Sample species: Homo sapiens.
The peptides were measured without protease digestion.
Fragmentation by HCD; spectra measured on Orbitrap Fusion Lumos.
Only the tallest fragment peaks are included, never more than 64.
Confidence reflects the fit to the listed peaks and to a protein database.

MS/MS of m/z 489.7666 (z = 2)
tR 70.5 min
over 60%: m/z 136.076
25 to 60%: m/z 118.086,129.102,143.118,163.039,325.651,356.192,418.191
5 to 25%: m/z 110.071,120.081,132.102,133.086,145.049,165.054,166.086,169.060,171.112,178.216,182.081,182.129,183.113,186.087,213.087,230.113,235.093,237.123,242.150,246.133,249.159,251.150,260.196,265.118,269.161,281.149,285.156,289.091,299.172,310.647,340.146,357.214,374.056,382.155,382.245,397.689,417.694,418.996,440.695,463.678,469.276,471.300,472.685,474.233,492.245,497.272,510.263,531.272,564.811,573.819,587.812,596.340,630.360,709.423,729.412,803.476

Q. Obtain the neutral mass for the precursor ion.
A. The neutral mass is 977.519 Da, from (m/z − 1.00728) × 2.

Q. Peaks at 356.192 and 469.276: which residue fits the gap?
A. The difference is 113.084, which corresponds to leucine or isoleucine (L/I), residue mass 113.084.

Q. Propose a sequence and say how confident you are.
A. GLNAIQTYV
Match confidence: near certain, 99%

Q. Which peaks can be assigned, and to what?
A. y1 118.09; immonium Y 136.08; a2 143.12; b2 171.11; y2 281.15; b3 285.16; LNA internal 299.17; b4 356.19; b5 469.28; y4-H2O 492.25

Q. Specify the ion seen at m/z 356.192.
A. m/z 356.192 is labelled b4, which refers to the first 4 residues (GLNA), charge 1+.